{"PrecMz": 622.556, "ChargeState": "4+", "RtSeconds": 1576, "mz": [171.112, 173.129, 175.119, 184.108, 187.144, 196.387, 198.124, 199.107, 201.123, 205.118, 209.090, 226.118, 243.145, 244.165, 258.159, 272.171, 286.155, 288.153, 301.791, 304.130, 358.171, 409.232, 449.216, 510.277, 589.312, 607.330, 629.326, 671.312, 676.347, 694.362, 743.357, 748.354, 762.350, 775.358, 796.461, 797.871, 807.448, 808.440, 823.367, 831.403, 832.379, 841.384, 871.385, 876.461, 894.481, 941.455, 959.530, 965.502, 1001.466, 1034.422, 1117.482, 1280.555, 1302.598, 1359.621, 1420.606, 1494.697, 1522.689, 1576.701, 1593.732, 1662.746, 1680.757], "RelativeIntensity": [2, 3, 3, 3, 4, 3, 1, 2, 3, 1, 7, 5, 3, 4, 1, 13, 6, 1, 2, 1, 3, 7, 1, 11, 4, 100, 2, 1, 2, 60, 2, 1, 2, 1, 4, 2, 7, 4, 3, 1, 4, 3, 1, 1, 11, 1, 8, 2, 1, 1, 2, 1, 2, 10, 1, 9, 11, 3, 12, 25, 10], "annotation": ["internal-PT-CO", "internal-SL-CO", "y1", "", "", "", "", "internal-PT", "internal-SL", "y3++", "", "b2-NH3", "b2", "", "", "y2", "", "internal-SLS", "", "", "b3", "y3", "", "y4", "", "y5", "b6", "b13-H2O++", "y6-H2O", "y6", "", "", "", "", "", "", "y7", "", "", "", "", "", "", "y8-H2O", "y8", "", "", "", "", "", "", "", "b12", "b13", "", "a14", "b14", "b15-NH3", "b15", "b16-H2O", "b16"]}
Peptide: NKDGTLNYSHATGYASLSPTHPR
Posterior probability: 99%
Calculated mass: 2486.1938 Da | Intensity explained: 79% | Source protein: Beta-lactamase-related domain-containing protein (SMACR_00017, A0A8S8ZJY4) | Taxon: Sordaria macrospora | Observed mass: 2486.195 Da | Residues whose order the peaks leave open: N1-K2, G4-L6, N7-T12

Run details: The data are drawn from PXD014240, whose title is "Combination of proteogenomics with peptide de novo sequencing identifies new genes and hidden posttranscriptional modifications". The sample originates from Sordaria macrospora. The peptides result from digestion with trypsin.